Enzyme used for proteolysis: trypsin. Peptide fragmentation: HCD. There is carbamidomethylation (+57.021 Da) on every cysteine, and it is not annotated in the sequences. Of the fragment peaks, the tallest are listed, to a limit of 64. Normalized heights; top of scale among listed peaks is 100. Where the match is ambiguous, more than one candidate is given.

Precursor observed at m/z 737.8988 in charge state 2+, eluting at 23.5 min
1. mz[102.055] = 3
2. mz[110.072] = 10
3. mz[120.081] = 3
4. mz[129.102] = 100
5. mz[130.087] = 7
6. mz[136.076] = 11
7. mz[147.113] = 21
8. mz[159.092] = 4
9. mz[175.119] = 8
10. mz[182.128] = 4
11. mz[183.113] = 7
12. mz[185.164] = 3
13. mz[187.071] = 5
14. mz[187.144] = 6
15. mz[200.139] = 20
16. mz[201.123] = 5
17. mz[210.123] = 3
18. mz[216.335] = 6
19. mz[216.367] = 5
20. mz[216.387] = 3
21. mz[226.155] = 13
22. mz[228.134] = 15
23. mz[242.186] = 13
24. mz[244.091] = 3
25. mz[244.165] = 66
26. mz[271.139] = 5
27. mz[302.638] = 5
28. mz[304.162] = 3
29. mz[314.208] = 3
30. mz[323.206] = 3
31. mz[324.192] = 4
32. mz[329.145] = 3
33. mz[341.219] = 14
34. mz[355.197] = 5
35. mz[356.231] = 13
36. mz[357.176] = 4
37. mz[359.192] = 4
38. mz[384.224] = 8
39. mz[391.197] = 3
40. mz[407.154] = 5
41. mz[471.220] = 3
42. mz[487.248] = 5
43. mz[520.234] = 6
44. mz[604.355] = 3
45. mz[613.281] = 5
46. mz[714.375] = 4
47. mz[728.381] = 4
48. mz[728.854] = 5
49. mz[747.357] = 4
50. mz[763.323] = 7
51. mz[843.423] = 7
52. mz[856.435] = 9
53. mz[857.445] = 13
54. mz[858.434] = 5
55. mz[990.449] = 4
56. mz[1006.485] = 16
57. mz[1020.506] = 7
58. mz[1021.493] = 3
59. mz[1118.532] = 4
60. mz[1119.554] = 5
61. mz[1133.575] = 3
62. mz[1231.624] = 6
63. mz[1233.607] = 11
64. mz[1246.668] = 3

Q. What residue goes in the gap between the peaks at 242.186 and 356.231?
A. They sit 114.045 apart, and that matches asparagine (N) (residue mass 114.043).

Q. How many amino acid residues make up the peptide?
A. Its length is 12 residues.

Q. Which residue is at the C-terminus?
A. Lysine, written K.

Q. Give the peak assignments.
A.
mz,ion
102.06,E immonium
129.10,y(1)-H2O
130.09,y(1)-NH3
136.08,Y immonium
147.11,y(1)
226.16,y(2)-H2O
242.19,b(2)
244.17,y(2)
356.23,b(3)
357.18,int. ENI
359.19,y(3)
391.20,int. NIY
407.15,int. YEN
471.22,int. NIQD
487.25,y(4)
714.38,y(6)
843.42,y(7)
857.45,b(7)-H2O
858.43,b(7)-NH3
1006.49,y(8)
1119.55,y(9)
1231.62,b(10)
1233.61,y(10)

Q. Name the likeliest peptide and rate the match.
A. IKNIYENIQDPK 99%